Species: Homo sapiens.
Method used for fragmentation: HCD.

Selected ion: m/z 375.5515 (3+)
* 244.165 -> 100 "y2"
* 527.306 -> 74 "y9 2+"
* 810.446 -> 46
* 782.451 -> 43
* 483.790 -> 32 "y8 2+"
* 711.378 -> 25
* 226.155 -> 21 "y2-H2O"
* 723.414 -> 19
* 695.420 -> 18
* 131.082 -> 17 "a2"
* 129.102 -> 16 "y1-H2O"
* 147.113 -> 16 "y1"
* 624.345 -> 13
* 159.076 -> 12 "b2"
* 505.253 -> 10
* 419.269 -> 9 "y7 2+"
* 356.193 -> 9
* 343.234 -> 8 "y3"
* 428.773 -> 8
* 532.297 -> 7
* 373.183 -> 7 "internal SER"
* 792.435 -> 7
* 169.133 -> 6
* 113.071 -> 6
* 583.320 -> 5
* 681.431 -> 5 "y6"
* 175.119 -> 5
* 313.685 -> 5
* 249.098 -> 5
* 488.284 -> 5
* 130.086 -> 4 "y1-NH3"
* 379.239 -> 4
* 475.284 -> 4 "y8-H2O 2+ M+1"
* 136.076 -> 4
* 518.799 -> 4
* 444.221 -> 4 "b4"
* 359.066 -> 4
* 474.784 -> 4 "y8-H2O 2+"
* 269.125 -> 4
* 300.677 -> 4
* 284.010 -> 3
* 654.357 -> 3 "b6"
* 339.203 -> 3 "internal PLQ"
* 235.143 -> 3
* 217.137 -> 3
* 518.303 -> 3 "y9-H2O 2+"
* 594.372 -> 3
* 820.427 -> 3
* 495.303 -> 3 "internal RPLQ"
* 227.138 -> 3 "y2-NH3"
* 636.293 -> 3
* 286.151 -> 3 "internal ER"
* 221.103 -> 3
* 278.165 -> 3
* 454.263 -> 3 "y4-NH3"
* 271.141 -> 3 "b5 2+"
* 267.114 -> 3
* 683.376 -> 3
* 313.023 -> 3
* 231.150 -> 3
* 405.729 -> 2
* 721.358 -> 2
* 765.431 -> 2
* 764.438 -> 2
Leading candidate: ASERPLQVPK - 0.99
Mods: none
Formula: C49H85N15O15
Monoisotopic mass: 1123.6350 Da
Mass error: -2.0 ppm
Intensity explained: 54%
Source protein: Inositol polyphosphate 5-phosphatase OCRL (OCRL, Q01968)
Residues: 727-736
Taxon: Homo sapiens
Precursor neutral mass: 1123.633 Da
Stretches of unproven order: none